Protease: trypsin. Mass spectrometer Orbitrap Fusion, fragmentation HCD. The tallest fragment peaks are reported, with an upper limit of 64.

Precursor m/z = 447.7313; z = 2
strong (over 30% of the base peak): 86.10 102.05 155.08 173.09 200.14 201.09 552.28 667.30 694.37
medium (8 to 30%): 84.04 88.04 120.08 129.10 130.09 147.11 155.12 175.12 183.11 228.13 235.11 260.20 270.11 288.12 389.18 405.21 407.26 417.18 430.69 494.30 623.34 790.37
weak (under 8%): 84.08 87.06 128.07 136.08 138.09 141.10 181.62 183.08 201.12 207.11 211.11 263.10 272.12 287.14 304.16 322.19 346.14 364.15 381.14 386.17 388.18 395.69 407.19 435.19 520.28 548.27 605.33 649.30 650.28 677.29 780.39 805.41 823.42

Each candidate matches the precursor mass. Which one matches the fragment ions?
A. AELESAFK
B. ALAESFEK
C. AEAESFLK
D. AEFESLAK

Answer: C, AEAESFLK. The b and y ions that match come to 4 for A, 2 for B, 9 for C and 4 for D.

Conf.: high
Assignments:
y_1 147.11
y_2 260.20
y_3 407.26
y_4 494.30
y_5 623.34
y_6 694.37
y_7 823.42
b_2 201.09
b_3 272.12
y_1-H2O 129.10
y_1-NH3 130.09
y_5-H2O 605.33
y_7-H2O 805.41
b_2-H2O 183.08
a_2 173.09
SF-CO internal 207.11
SF internal 235.11
AES-H2O internal 270.11
AES internal 288.12
ESF-H2O internal 346.14
ESF internal 364.15
AESF internal 435.19
imm E-H2O 84.04
imm K-NH3 84.08
imm L/I 86.10
imm E 102.05
imm F 120.08